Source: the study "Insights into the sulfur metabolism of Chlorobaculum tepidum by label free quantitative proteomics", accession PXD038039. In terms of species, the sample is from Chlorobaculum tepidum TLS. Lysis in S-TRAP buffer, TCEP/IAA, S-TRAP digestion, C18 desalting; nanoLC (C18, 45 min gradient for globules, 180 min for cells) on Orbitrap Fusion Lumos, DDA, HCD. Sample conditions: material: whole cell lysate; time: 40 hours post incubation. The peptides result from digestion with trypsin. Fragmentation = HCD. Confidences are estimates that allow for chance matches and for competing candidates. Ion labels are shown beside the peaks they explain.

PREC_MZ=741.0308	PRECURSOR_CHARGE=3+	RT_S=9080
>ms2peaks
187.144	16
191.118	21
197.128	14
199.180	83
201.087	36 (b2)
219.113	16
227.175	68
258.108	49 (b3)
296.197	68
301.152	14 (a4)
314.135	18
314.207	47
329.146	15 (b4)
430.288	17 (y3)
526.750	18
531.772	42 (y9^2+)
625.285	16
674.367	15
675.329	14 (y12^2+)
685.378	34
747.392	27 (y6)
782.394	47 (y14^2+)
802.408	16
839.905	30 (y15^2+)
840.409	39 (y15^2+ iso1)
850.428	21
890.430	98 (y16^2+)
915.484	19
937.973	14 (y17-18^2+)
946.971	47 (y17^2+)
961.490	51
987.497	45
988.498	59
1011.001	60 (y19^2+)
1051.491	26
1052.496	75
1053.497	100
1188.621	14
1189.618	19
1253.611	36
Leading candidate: AEGALTDTITADISDMADVRR
Confidence in the match: confident, 99%
Other possibilities: none close
Modifications: none; Molecular formula: C90H153N27O36S; Precursor mass error: +0.6 ppm; Share of listed intensity explained: 38%; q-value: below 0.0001; Protein: Sepiapterin reductase (CT0609, Q8KES3); Taxon: Chlorobaculum tepidum; Neutral mass: 2220.071 Da